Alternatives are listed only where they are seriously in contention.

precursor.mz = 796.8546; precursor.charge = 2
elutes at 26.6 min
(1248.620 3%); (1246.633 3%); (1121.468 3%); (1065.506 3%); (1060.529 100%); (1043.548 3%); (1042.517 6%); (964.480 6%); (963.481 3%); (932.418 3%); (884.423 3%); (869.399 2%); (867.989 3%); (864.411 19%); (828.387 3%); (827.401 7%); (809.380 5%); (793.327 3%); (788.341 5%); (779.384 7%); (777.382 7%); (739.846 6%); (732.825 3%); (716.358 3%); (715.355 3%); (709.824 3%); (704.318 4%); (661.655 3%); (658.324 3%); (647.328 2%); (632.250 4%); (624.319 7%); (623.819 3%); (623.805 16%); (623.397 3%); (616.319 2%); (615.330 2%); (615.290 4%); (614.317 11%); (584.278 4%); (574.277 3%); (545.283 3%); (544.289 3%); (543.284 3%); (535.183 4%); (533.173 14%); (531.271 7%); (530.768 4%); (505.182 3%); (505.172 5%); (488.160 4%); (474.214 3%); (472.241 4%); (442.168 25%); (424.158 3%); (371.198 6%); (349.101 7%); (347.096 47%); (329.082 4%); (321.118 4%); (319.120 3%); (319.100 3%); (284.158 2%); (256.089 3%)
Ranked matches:
1. DAC(+57.02)WPVSYAATHSK, 99%
PTMs: carbamidomethylation on C3; Precursor mass error: -9.0 ppm; Explained intensity: 56%; Backbone bonds with an ion: 9 of 13; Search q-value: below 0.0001
Peak labels: 284.158 -> int. PVS | 319.100 -> a3 | 329.082 -> b3-H2O | 347.096 -> b3 | 371.198 -> y3 | 472.241 -> y4 | 505.182 -> a4 | 530.768 -> y10 2+ | 533.173 -> b4 | 543.284 -> y5 | 614.317 -> y6 | 615.290 -> y11-NH3 2+ | 623.819 -> y11 2+ | 777.382 -> y7 | 788.341 -> prec-NH3 2+ | 864.411 -> y8 | 963.481 -> y9 | 1042.517 -> y10-H2O | 1060.529 -> y10 | 1121.468 -> b10 | 1246.633 -> y11

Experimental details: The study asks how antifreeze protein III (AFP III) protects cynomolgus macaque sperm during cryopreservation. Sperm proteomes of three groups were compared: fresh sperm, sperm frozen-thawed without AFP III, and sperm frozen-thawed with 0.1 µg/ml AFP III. Experimental condition: organism: Macaca fascicularis; material: sperm. The peptides result from digestion with trypsin. Acquired on timsTOF Pro.